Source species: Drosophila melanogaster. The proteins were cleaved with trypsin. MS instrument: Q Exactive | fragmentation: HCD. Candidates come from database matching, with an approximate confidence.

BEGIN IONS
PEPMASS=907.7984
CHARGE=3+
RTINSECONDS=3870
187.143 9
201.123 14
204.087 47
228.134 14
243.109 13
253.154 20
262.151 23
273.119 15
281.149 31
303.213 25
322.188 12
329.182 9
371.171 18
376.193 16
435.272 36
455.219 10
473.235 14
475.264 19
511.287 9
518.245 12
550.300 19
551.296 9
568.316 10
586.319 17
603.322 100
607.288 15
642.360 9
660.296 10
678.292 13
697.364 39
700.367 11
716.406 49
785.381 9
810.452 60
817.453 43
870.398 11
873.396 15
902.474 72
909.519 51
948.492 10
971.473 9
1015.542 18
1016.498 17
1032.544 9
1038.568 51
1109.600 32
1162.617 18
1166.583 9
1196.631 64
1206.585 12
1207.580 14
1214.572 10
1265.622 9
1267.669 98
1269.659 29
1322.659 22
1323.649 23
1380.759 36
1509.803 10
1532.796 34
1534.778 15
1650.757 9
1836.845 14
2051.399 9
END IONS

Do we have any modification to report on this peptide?
No modification to report.

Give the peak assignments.
- 322.188: y2
- 435.272: y3
- 550.300: y4
- 697.364: y5
- 810.452: y6
- 909.519: y7
- 1038.568: y8
- 1109.600: y9
- 1196.631: y10
- 1267.669: y11
- 1380.759: y12
- 201.123: b2
- 473.235: b5
- 586.319: b6
- 700.367: b7
- 971.473: b10
- 455.219: b5-H2O
- 568.316: b6-H2O
- 228.134: internal LN
- 243.109: internal NQ
- 273.119: internal SGQ

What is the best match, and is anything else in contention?
SISGQLNGDVNQQIASAEVIFDIFR
Chance of being right: 99%
Next best: none

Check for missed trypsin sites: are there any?
Count: 0.

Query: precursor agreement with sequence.
The error is -1.3 ppm, given a calculated m/z of 907.7996.